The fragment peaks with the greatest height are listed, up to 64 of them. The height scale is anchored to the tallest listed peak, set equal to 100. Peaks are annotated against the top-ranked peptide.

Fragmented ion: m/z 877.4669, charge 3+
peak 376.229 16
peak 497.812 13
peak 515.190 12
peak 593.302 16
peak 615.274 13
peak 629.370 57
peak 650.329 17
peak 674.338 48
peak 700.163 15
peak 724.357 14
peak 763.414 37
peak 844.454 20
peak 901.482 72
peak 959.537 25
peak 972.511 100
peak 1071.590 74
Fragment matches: 376.229 is y4; 629.370 is y7; 844.454 is y9; 901.482 is y10; 972.511 is y11; 1071.590 is y12; 593.302 is b6; 650.329 is b7; 763.414 is b8; 959.537 is b10; 674.338 is b13^2+
Ranked matches:
#1 AAAEHIGLPVNNC[Carbamidomethyl]VLVAGSQPGVSAAK (prob. 90%)
Modifications: carbamidomethylation on C13
Precursor mass error: +5.4 ppm
Matched intensity: 88%
Measured neutral mass: 2629.379 Da
Order not shown by the fragments: A1-I6, P9-V10, N11-C13, V14-L15, S19-Q20, P21-V23, S24-K27

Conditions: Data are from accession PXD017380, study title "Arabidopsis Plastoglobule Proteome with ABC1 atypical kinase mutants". Sample organism: Arabidopsis thaliana. Recorded for this sample: strain: Col-0; time: 2.5 weeks growth; medium: soil, 16 hour photoperiod. Cleavage enzyme: trypsin. The instrument used was Q Exactive.